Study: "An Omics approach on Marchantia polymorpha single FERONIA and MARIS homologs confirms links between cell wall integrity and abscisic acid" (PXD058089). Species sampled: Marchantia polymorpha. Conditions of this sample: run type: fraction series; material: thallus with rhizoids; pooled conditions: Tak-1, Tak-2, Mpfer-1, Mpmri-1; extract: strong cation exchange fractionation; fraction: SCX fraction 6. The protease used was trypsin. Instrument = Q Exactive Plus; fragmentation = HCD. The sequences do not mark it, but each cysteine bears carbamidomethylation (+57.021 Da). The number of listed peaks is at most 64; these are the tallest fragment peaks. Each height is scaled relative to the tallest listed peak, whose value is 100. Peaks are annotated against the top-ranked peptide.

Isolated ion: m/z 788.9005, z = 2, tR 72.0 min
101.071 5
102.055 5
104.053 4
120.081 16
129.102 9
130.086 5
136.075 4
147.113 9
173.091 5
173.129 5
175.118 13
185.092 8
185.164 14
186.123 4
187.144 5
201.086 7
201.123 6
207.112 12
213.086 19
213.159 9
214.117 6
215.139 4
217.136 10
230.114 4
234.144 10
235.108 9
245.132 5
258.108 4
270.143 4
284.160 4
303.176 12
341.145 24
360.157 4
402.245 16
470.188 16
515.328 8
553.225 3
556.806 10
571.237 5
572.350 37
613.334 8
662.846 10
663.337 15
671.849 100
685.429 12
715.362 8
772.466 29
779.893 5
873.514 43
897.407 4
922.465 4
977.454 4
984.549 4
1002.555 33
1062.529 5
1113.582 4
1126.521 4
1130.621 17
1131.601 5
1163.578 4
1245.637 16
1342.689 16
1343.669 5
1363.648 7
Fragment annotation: 175.118 is y(1), 303.176 is y(2), 402.245 is y(3), 515.328 is y(4), 572.350 is y(5), 685.429 is y(6), 772.466 is y(7), 873.514 is y(8), 1002.555 is y(9), 1130.621 is y(10), 1245.637 is y(11), 1342.689 is y(12), 671.849 is y(12)++, 715.362 is y(13)++, 235.108 is b(2), 984.549 is y(9)-H2O, 1113.582 is y(10)-NH3, 556.806 is y(10)-H2O++, 662.846 is y(12)-H2O++, 663.337 is y(12)-NH3++, 207.112 is a(2), 779.893 is p-H2O++, 173.129 is int(SL-CO), 185.092 is int(SP), 185.164 is int(LV-CO), 201.123 is int(SL), 213.086 is int(PD), 213.159 is int(LV), 230.114 is int(QE-CO), 258.108 is int(QE), 341.145 is int(PDQ), 470.188 is int(PDQE), 571.237 is int(PDQET), 101.071 is immonium Q, 102.055 is immonium E, 120.081 is immonium F
Ranked matches:
#1 FSPDQETSLGLVQR	99%
Modified residues: none
Bonds covered: 13 of 13
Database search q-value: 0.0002
Neutral mass: 1575.786 Da
Order not shown by the fragments: none